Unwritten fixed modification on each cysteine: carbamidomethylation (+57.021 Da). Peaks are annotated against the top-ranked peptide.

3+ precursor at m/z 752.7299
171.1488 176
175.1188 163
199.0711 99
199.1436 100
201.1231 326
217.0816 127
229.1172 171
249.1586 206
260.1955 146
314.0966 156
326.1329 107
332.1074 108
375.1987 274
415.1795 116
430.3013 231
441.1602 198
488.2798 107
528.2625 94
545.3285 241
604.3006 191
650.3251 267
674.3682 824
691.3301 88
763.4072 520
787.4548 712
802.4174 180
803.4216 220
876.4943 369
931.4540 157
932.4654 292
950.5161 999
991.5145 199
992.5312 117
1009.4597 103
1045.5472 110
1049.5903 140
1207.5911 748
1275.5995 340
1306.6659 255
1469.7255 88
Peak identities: y8 (950.52); y6 (674.37); b11 (1207.59); y7 (787.45); b7 (763.41); b8 (876.49); int ID-CO (201.12); b6 (650.33); b12 (1306.67); y5 (545.33); y4 (430.30); b9 (991.51); b11²⁺ (604.30); a2 (171.15); int ID (229.12); int DTD-H2O (314.10); y2 (260.20); y9 (1049.59); int DT (217.08); int IEDG (415.18); int DTD (332.11); b2 (199.14); int DT-H2O (199.07); b13 (1469.73)
Candidates, best first: {"VVNAHEIIDTDVYIEDGIIK": "99%"}
Modified residues: none; Chemical formula: C101H162N24O34; Precursor error: -0.3 ppm; Bonds covered: 12 of 19; Order not fixed by the main ion series: N3-E6, T10-D11, G17-I18, I19-K20

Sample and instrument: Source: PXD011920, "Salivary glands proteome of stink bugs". The proteins were cleaved with trypsin. Note that the instrument was Q Exactive Plus.